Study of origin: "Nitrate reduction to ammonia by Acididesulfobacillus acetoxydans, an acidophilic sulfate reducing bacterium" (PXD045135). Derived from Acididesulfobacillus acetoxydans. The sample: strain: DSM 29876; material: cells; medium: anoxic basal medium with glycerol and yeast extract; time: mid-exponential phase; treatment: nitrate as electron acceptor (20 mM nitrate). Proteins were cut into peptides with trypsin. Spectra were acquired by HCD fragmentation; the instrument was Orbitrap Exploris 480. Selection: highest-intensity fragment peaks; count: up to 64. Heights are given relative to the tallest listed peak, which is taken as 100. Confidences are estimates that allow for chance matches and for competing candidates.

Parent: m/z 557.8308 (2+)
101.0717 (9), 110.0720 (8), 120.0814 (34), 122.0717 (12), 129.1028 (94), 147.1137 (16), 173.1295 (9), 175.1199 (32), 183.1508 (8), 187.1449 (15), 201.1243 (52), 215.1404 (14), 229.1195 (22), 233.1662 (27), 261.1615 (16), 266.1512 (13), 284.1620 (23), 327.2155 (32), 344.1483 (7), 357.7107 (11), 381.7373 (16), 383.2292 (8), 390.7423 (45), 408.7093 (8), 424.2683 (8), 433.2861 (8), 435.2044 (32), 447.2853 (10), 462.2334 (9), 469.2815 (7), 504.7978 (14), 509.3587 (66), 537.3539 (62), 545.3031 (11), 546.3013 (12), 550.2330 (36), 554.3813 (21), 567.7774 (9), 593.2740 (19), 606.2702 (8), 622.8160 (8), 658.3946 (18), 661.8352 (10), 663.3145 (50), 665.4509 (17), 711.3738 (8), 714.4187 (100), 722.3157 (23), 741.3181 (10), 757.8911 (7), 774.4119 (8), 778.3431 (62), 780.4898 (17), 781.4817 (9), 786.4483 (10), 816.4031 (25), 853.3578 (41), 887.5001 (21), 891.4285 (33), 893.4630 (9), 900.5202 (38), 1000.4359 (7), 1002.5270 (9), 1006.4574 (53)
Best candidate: LTSVPLLSER - fairly confident
Modified residues: none
Molecular formula: C49H87N13O16
Precursor error: +6.9 ppm
Backbone bonds with an ion: 3 of 9
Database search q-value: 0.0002
From protein: serine-type D-Ala-D-Ala carboxypeptidase (DEACI_0967, A0A8S0X6H8)
Residues: 450-459
Protein's organism: Acididesulfobacillus acetoxydans
Order not fixed by the main ion series: L1-T2, S3-V4, P5-E9
Peak annotations:
101.0717 9 ?
110.0720 8 ?
120.0814 34 ?
122.0717 12 ?
129.1028 94 ?
147.1137 16 ?
173.1295 9 ?
175.1199 32 y1
183.1508 8 ?
187.1449 15 a2
201.1243 52 ?
215.1404 14 b2
229.1195 22 ?
233.1662 27 ?
261.1615 16 ?
266.1512 13 ?
284.1620 23 b3-H2O
327.2155 32 ?
344.1483 7 ?
357.7107 11 y6++
381.7373 16 ?
383.2292 8 b4-H2O
390.7423 45 ?
408.7093 8 ?
424.2683 8 ?
433.2861 8 ?
435.2044 32 ?
447.2853 10 ?
462.2334 9 ?
469.2815 7 ?
504.7978 14 ?
509.3587 66 ?
537.3539 62 ?
545.3031 11 ?
546.3013 12 ?
550.2330 36 ?
554.3813 21 ?
567.7774 9 ?
593.2740 19 ?
606.2702 8 ?
622.8160 8 ?
658.3946 18 ?
661.8352 10 ?
663.3145 50 ?
665.4509 17 ?
711.3738 8 ?
714.4187 100 y6
722.3157 23 ?
741.3181 10 ?
757.8911 7 ?
774.4119 8 ?
778.3431 62 ?
780.4898 17 ?
781.4817 9 ?
786.4483 10 ?
816.4031 25 ?
853.3578 41 ?
887.5001 21 ?
891.4285 33 ?
893.4630 9 ?
900.5202 38 y8
1000.4359 7 ?
1002.5270 9 ?
1006.4574 53 ?
Looks chimeric with: RLGPIKDLDLDMER, 3+, precursor 557.64. Ions: 327.2155: b3 | 424.2683: b4 | 435.2044: y3 | 537.3539: b5 | 550.2330: y4 | 663.3145: y5 | 665.4509: b6 | 778.3431: y6 | 891.4285: y7 | 1006.4574: y8